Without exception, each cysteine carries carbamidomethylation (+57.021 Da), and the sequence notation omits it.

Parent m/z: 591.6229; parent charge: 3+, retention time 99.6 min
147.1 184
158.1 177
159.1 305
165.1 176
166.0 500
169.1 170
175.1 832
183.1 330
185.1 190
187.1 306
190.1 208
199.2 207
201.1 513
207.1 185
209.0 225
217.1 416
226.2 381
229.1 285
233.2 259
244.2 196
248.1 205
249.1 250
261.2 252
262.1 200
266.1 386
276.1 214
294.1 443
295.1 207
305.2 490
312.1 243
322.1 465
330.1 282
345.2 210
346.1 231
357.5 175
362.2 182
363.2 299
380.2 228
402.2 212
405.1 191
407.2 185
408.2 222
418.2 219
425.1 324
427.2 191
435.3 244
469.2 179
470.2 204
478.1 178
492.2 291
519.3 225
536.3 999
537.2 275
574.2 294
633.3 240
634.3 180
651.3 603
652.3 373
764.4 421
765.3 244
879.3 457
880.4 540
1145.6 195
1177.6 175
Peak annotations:
y1 175.1
y2 322.1
y3 435.3
y6 764.4
y7 879.3
b1 166.0
b2 294.1
b3 408.2
y1-NH3 158.1
y2-NH3 305.2
y3-NH3 418.2
b2-H2O 276.1
a2 266.1
a3 380.2
y4-NH3 or b4-NH3 519.3
y4 or b4 536.3
b5-H2O or y5-H2O 633.3
y5 or b5 651.3
y6 iso1 765.3
Proposed peptide: [+27.9949]-HQNKDGSVDIDTLFR
Certainty: low
Close rivals: HQNKDGS[+27.9949]VDIDTLFR (very low)
These differ only in where the modification sits.
Measured neutral mass: 1771.847 Da

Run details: Sample from Escherichia coli. Conditions of this sample: material: cells. Digestion was done with trypsin. MS used: Orbitrap Fusion Lumos. Low-resolution MS/MS; allow 0.5 m/z on fragment masses.